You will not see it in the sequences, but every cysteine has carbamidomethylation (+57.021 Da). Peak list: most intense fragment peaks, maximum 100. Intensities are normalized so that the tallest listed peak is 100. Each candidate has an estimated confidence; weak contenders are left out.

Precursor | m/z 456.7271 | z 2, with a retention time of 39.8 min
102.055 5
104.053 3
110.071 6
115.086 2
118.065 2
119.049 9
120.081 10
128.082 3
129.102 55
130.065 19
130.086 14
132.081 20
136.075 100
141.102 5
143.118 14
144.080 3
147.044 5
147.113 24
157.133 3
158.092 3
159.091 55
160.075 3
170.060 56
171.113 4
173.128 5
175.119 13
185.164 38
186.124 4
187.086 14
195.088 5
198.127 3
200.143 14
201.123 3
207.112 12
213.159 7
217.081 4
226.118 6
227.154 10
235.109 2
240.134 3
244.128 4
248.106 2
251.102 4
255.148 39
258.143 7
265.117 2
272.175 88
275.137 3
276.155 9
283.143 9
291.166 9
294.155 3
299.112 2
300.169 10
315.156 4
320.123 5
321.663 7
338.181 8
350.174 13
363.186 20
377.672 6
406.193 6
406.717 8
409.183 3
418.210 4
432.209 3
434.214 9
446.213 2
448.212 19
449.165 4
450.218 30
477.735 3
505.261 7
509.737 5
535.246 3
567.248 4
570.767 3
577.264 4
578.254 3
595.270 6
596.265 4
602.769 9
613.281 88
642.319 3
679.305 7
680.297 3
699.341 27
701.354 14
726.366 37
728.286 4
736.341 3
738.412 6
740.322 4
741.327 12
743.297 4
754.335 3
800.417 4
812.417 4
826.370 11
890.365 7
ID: WIYSSEK (very high, 99%)
Chemical formula: C43H61N9O13
Precursor error: +0.8 ppm
Matched intensity: 48%
Measured neutral mass: 911.440 Da
Order not fixed by the main ion series: none
Matched peaks:
| m/z | ion |
|---|---|
| 102.055 | Imm-E |
| 129.102 | y1-18 |
| 130.086 | y1-17 |
| 136.075 | Imm-Y |
| 147.113 | y1 |
| 159.091 | Imm-W |
| 217.081 | int SE |
| 251.102 | int YS |
| 258.143 | y2-18 |
| 272.175 | a2 |
| 276.155 | y2 |
| 300.169 | b2 |
| 363.186 | y3 |
| 432.209 | y4-18 |
| 448.212 | precursor-17^2 |
| 450.218 | y4 |
| 595.270 | y5-18 |
| 613.281 | y5 |
| 726.366 | y6 |

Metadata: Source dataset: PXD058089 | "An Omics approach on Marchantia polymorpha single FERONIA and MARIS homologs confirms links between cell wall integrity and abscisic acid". The sample material stems from Marchantia polymorpha. Recorded for this sample: run type: fraction series; material: thallus with rhizoids; pooled conditions: Tak-1, Tak-2, Mpfer-1, Mpmri-1; extract: strong cation exchange fractionation; fraction: SCX fraction 8. Protease used: trypsin. Which instrument and fragmentation? Q Exactive Plus and HCD.